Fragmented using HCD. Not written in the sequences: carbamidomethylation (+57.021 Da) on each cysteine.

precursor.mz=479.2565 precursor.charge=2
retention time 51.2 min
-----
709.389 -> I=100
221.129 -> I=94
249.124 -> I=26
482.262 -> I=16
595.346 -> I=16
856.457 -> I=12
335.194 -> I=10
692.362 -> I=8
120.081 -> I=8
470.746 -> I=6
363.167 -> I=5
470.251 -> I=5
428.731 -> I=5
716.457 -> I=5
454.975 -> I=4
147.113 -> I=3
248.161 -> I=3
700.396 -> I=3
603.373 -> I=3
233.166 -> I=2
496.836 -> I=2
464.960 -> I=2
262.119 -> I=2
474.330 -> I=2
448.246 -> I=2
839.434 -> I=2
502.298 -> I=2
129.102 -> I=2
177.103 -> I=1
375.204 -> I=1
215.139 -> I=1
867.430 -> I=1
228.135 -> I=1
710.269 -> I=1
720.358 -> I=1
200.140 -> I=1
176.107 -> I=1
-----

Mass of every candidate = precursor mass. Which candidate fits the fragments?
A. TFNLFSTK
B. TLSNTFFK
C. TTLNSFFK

A - TFNLFSTK. Number of matched b and y ions: 10 for A, 4 for B and 3 for C.

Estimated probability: 0.99
Marked peaks: y1 at 147.11, y2 at 248.16, y3 at 335.19, y4 at 482.26, y5 at 595.35, y6 at 709.39, y7 at 856.46, y7^2+ at 428.73, b2 at 249.12, b3 at 363.17, y1-18 at 129.10, y6-17 at 692.36, y7-17 at 839.43, a2 at 221.13, parent-18^2+ at 470.25, parent-17^2+ at 470.75, internal NL-28 at 200.14, internal NL at 228.14, internal FN at 262.12, internal FNL at 375.20, F immonium at 120.08